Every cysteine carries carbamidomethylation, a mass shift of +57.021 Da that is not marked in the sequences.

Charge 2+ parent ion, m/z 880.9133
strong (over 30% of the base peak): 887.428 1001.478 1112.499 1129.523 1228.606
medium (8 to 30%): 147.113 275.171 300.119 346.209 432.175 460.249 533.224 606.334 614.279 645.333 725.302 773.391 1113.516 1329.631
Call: TSENTVQNNQGQNAQK
Confidence in the match: very high
Chemical formula: C68H113N25O30
Error: +2.0 ppm
Share of listed intensity explained: 88%
Cleavages seen: 11 of 15
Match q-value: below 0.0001
From protein: 5'-3' exoribonuclease 2 (100119339, A0A7M7IUX8)
Protein's organism: Nasonia vitripennis
Observed mass: 1759.812 Da
Residues the ladder does not order: T1-N4, G11-Q12
Ions assigned:
* 147.113 = y1 +K
* 275.171 = y2 +Q
* 346.209 = y3 +A
* 460.249 = y4 +N
* 645.333 = y6 +GQ
* 773.391 = y7 +Q
* 887.428 = y8 +N
* 1001.478 = y9 +N
* 1129.523 = y10 +Q
* 1228.606 = y11 +V
* 432.175 = b4
* 533.224 = b5 +T
* 1112.499 = y10-NH3
* 300.119 = b3-H2O
* 614.279 = b6-H2O

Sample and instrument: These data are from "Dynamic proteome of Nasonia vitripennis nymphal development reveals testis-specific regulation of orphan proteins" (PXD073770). The sample was prepared from Nasonia vitripennis. Digestion was done with trypsin. Spectrometer: Q Exactive HF.